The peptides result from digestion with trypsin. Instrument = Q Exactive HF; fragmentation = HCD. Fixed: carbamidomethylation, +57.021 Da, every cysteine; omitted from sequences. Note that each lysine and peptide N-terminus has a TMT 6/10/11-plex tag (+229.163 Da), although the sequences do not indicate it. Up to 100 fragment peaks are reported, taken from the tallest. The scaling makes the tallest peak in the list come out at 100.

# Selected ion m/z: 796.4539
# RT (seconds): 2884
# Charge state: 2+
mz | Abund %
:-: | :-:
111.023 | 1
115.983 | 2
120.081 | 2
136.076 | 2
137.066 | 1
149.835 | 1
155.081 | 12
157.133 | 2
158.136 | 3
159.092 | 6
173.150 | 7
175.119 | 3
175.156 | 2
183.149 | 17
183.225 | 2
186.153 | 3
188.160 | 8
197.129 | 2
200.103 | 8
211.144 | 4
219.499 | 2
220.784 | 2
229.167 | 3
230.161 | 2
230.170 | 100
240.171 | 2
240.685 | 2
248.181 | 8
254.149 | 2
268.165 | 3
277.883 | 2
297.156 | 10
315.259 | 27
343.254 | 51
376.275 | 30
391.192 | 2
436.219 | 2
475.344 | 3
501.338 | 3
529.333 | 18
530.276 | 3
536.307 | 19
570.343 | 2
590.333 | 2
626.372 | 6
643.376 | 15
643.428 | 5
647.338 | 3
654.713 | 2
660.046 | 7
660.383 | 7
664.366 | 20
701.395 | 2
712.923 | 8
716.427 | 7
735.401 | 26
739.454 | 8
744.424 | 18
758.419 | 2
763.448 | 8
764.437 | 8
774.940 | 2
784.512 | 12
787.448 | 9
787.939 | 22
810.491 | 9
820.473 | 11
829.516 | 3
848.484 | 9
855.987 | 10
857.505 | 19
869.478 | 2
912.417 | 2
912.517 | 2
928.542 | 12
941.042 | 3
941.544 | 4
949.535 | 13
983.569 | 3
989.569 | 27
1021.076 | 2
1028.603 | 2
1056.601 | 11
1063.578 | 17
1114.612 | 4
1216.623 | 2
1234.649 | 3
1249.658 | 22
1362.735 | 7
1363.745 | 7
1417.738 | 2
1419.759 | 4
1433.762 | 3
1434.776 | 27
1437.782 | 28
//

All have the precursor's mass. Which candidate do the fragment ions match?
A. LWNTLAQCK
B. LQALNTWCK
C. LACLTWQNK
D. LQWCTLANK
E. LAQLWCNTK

A, namely LWNTLAQCK. Ion types: b and y; matched: 16 for A, 6 for B, 4 for C, 4 for D and 4 for E.

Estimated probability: 99%
Peak identities:
159.092  W immonium
200.103  internal AQ
230.170  tag ion
315.259  a1
343.254  b1
376.275  y1
501.338  a2
529.333  b2
536.307  y2
643.376  b3
647.338  y3-17
664.366  y3
716.427  a4
735.401  y4
744.424  b4
787.448  precursor-18^2
787.939  precursor-17^2
829.516  a5
848.484  y5
857.505  b5
928.542  b6
949.535  y6
1028.603  a7
1056.601  b7
1063.578  y7
1216.623  b8
1249.658  y8